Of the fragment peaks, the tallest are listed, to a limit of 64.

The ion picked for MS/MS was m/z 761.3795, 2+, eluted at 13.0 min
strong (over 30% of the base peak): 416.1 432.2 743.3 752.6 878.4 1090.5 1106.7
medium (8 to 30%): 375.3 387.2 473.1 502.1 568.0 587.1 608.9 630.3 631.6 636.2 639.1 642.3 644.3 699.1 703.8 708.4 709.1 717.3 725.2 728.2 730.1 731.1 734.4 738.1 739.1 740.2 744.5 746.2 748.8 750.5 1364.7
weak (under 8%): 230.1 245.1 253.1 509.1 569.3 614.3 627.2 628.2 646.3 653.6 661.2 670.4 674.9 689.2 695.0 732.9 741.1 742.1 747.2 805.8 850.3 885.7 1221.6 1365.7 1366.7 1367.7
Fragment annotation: {"432.2": "y3", "644.3": "y5", "1106.7": "y9", "1221.6": "y10", "416.1": "b2", "473.1": "b3", "636.2": "b4", "750.5": "b5", "878.4": "b6", "1090.5": "b8", "627.2": "y5-NH3", "850.3": "a6", "752.6": "prec-H2O^2"}
Candidate sequences:
1) [TMT6plex]-ADGYNQPDSK[Acetyl]R, probability 99%
PTMs: a TMT 6/10/11-plex tag on the N-terminus and acetylation on K10 | Elemental formula: C61[13C]4H101N18[15N]O23 | Calculated monoisotopic mass: 1520.7422 Da | Precursor mass error: +1.5 ppm | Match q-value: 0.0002 | Precursor neutral mass: 1520.744 Da | Stretches of unproven order: P7-D8, S9-R11

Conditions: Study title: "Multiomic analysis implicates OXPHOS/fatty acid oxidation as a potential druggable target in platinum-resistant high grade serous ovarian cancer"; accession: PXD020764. Organism: Homo sapiens. Sample details: material: cells; health: high grade serous ovarian cancer; extract: acetyl-lysine peptide enrichment (acetylome); multiplexed conditions: cell line pairs (platinum-sensitive and resistant), carboplatin 8 h, 24 h or vehicle, plus bridge channel. Digestion: trypsin. Fragment spectra were generated by CID and measured on Orbitrap Fusion. Fragment tolerance: 0.5 m/z.